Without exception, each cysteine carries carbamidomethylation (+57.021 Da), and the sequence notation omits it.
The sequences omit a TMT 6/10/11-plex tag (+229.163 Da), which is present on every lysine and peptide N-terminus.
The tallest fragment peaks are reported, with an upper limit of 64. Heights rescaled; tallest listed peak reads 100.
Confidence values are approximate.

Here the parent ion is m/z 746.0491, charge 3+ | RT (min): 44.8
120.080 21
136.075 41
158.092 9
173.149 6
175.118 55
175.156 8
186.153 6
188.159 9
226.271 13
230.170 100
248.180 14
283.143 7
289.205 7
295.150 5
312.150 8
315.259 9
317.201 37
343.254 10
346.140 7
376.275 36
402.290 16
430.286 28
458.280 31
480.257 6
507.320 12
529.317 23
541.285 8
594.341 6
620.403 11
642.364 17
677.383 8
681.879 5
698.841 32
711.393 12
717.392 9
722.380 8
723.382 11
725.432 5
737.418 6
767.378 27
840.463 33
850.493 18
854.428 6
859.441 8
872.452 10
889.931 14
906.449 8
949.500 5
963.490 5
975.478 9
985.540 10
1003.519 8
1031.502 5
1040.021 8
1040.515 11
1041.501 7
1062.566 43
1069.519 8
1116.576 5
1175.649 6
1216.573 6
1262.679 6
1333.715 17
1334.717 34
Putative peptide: LDAPVDYFYRPETQHR 0.99
Modified residues: only the fixed ones
Precursor mass error: -0.9 ppm
Backbone bonds with an ion: 9 of 15
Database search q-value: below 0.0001
From protein: General transcription factor 3C polypeptide 5 (GTF3C5, Q9Y5Q8)
Species: Homo sapiens
Neutral mass: 2235.125 Da
Explained peaks: 120.080: immonium F, 136.075: immonium Y, 158.092: y1-NH3, 175.118: y1, 230.170: cleaved tag, 295.150: y2-NH3, 315.259: a1, 343.254: b1, 430.286: a2, 458.280: b2, 529.317: b3, 541.285: y4, 698.841: y10²⁺, 725.432: b5, 767.378: y6, 840.463: b6, 889.931: y14²⁺, 906.449: y7-NH3, 1003.519: b7, 1031.502: b15²⁺, 1069.519: y8-NH3, 1216.573: y9-NH3

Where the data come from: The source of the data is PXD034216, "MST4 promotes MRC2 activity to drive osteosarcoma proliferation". The specimen is from Homo sapiens. Conditions of this sample: strain: SaOS-2; material: osteosarcoma cells; tmt mix: MST4 overexpression and empty vector control, three replicates each. Protein cleavage by trypsin. MS2 spectra: HCD, acquired on Orbitrap Fusion.